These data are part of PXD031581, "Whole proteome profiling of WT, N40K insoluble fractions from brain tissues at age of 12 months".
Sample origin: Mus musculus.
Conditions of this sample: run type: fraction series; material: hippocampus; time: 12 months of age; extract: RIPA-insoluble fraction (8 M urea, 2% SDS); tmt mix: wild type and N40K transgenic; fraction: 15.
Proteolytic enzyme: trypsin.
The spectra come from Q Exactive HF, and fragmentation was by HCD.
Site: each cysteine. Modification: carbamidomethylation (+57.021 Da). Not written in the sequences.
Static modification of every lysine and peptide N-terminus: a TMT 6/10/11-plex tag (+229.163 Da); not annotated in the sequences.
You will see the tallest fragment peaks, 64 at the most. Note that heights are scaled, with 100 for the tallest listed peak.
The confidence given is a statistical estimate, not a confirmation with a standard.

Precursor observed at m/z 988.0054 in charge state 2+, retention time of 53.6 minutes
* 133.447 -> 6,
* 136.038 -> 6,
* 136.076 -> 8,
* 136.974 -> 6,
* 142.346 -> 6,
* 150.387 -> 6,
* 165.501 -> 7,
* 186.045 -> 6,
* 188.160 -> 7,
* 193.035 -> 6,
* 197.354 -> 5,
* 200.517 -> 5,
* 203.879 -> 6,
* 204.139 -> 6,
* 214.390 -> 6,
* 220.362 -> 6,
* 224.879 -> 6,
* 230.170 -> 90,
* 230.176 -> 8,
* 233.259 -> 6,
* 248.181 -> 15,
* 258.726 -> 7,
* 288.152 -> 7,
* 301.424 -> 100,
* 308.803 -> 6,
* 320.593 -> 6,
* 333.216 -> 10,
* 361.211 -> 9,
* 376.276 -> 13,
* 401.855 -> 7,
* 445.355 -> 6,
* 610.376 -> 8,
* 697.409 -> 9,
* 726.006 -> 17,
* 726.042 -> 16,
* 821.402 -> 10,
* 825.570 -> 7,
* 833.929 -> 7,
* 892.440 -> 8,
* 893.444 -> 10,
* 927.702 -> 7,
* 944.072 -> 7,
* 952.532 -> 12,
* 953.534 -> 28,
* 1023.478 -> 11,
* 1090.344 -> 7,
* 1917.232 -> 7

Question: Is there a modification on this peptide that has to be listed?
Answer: No, nothing to report.

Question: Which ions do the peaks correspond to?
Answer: 376.276: y(1) +K, 610.376: y(3) +SF, 697.409: y(4) +S, 952.532: y(7) +PAS, 361.211: b(1) +M, 821.402: b(6), 892.440: b(7) +A, 1023.478: b(8) +M, 333.216: a(1), 230.170: tag ion

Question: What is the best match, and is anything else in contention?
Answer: MQSTGSAMPASSSFK - very strong, 99%

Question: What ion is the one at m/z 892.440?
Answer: That's b(7) at m/z 892.440, in other words the first 7 residues (MQSTGSA), charge 1+.

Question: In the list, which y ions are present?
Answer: y1, y3, y4 and y7.

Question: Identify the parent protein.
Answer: Centrosomal protein of 170 kDa (Cep170, Q6A065), residues 1258 to 1272.